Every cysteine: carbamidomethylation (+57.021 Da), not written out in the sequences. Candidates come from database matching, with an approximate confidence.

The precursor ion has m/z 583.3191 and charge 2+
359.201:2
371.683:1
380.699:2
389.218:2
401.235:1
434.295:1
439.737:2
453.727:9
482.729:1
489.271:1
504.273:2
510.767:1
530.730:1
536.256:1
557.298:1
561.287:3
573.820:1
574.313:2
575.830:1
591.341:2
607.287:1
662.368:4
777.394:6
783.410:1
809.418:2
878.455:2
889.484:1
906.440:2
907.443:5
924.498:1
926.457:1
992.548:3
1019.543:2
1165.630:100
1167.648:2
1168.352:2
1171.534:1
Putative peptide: SLRPHADELK
Assignment confidence: 99%
Formula: C50H84N16O16
Bonds covered: 6 of 9
Termini: one end was not made by the enzyme
Order not shown by the fragments: S1-R3, P4-H5
What each peak is:
precursor: 1165.630
b8(2+): 453.727
b7: 777.394
b6: 662.368
b9: 1019.543
b8: 906.440
precursor-H2O(2+): 574.313
b5: 591.341
y7: 809.418
a8: 878.455
y4: 504.273
y5-H2O: 557.298

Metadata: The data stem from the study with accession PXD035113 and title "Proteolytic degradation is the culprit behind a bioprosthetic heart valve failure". Sample source (organism): Homo sapiens. Proteolysis was carried out with trypsin. MS instrument: maXis.